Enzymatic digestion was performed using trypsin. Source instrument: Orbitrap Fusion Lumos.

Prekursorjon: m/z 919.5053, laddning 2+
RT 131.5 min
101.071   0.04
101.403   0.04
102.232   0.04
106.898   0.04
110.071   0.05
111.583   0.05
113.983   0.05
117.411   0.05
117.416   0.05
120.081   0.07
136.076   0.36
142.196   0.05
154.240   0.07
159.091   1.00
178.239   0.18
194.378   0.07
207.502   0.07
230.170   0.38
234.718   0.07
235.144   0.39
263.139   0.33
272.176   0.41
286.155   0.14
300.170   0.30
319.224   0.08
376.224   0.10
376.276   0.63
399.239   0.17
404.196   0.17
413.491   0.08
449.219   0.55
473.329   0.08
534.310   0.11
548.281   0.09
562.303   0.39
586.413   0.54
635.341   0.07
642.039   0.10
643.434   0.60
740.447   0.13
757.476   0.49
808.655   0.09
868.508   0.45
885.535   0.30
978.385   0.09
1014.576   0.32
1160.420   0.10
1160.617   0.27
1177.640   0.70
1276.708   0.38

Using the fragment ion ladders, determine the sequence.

The precursor has m/z 919.5053 and charge 2+, which gives a neutral mass of 1836.996 Da.

Series: y; read from: C-terminus; start: water plus a proton (19.018):
y1 376.276: +357.258 = K(+229.16)
y3 586.413: +210.137 = possibly L/I + P
y4 643.434: +57.021 = G
y5 757.476: +114.042 = N
y6 885.535: +128.059 = Q
y7 1014.576: +129.041 = E
y8 1177.640: +163.064 = Y
y9 1276.708: +99.068 = V
From the final y ion to the full peptide (MH+): 561.30 = a gap that this step does not resolve

b-ion series, N-terminus onward, starting at 1.007 (a proton):
b2 263.139: +262.132 = possibly V + Y
b3 449.219: +186.080 = W
b4 562.303: +113.084 = L/I

What the steps support is (262.132 Da)WLVYEQNG(210.137 Da)K[+229.1629]; they leave the rest open. L = Leu or Ile.

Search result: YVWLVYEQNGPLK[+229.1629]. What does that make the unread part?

262.132: YV, 262.132 by calculation
210.137: PL, 210.137 by calculation
Calculated mass 1836.998 Da; observed 1836.996 Da.

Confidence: high
Interpreted peaks: 159.091 = immonium W | 1177.640 = y8 | 376.276 = y1 | 643.434 = y4 | 449.219 = b3 | 586.413 = y3 | 757.476 = y5 | 868.508 = y6-NH3 | 272.176 = int. WL-CO | 562.303 = b4 | 235.144 = a2 | 230.170 = tag ion | 1276.708 = y9 | 136.076 = immonium Y | 263.139 = b2 | 1014.576 = y7 | 885.535 = y6 | 300.170 = int. WL | 1160.617 = y8-NH3 | 399.239 = int. VWL | 286.155 = int. VW | 740.447 = y5-NH3 | 534.310 = a4 | 376.224 = int. LVY | 101.071 = immonium Q